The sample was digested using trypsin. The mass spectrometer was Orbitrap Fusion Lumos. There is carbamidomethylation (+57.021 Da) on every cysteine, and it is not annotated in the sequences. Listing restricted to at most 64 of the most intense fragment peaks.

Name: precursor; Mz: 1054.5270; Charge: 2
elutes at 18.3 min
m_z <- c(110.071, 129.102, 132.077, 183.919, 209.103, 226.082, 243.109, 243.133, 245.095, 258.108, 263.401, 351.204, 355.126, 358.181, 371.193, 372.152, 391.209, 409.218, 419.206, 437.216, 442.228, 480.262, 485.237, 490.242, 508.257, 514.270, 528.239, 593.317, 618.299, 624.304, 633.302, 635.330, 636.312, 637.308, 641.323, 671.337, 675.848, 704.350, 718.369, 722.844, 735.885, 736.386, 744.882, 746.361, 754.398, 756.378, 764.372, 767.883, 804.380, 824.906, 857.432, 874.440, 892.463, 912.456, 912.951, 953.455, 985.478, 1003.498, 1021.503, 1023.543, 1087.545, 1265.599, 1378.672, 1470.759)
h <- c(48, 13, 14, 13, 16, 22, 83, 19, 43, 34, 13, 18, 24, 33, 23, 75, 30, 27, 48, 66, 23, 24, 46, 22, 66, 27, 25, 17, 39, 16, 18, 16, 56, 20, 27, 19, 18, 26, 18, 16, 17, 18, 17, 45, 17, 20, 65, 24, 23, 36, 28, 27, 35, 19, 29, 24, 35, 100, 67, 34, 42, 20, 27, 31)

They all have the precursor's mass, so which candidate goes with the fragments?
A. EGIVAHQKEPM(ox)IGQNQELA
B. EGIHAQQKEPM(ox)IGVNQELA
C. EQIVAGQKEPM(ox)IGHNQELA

Which one? B, EGIHAQQKEPM(ox)IGVNQELA. b and y ions that find a matching peak: 3 for A, 13 for B and 5 for C.

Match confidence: 90%
Competing matches: EGIHAQQKEP(ox)MIGVNQELA [5%]
Ions assigned (first sequence):
1087.545,y10
437.216,b4
508.257,b5
636.312,b6
764.372,b7
892.463,b8
1021.503,b9
1265.599,b11
633.302,b11^2
1378.672,b12
767.883,b14^2
824.906,b15^2
953.455,b17^2
442.228,y4-H2O
1023.543,y10-CH4SO
419.206,b4-H2O
490.242,b5-H2O
618.299,b6-H2O
746.361,b7-H2O
874.440,b8-H2O
1003.498,b9-H2O
624.304,b11-H2O^2
409.218,a4
209.103,internal HA
243.109,internal NQ
243.133,internal EL
245.095,internal PM(ox)
258.108,internal QE
358.181,internal PM(ox)I
371.193,internal QEL
372.152,internal NQE
485.237,internal NQEL
514.270,internal PM(ox)IGV
110.071,imm H